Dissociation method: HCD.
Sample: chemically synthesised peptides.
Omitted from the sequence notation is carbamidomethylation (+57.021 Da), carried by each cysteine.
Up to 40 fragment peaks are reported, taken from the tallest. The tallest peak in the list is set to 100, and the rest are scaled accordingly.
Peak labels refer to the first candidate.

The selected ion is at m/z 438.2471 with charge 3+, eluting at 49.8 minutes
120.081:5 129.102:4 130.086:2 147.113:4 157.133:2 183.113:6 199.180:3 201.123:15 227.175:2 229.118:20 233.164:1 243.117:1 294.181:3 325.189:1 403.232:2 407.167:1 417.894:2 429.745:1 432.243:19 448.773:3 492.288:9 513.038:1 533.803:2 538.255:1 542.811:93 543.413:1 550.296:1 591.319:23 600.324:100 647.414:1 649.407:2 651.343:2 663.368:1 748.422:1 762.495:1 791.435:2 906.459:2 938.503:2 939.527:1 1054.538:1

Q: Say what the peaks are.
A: 147.113 = y1+ +K; 294.181 = y2+ +F; 448.773 = y7++; 492.288 = y8++ +S; 542.811 = y9++ +T; 600.324 = y10++ +D; 229.118 = b2+ +LD; 129.102 = y1-H2O+; 130.086 = y1-NH3+; 533.803 = y9-H2O++; 591.319 = y10-H2O++; 201.123 = a2+; 432.243 = p-H2O+++; 120.081 = F immonium

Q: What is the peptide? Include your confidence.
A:
* LDTSFRISVFK [0.99]

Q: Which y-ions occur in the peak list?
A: y1, y2, y7, y8, y9 and y10.

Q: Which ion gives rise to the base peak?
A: m/z: 600.324 | Ion: y10++ | Description: the last 10 residues (DTSFRISVFK), charge 2+

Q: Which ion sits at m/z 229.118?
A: m/z 229.118 = b2+; the first 2 residues (LD), charge 1+.